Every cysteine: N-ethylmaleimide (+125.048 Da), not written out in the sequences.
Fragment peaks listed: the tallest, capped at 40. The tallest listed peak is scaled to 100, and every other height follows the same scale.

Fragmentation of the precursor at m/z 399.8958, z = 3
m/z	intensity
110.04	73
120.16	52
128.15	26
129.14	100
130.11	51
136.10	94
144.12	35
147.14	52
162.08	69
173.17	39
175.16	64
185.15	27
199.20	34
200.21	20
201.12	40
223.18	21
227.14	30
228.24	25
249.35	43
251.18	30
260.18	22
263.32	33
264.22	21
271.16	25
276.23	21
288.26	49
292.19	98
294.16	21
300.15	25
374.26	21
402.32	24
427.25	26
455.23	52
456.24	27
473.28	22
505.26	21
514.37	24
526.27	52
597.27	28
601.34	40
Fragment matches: y1 +R at 175.16, y2 +I at 288.26, y4 +II at 514.37, y5 +S at 601.34, b3 +(+26)-AGH at 292.19, b4 +Y at 455.23, b5 +A at 526.27, b6 +A at 597.27, y2-NH3 at 271.16, a4 at 427.25, imm(H) at 110.04, imm(Y) at 136.10
Putative IDs:
  (+26)-AGHYAASIIIR (highly likely, 90%)
Modified residues: an acetaldehyde adduct on the N-terminus
Calculated mass: 1196.6666 Da
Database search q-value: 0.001
Taxon: Homo sapiens
Observed mass: 1196.666 Da

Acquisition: The study's record names Homo sapiens and Mus musculus. Sample details: extract: in-gel tryptic digest. The enzyme used for digestion was trypsin. How were the spectra acquired? On Orbitrap Fusion Lumos, using HCD. Fragment tolerance: 0.5 m/z.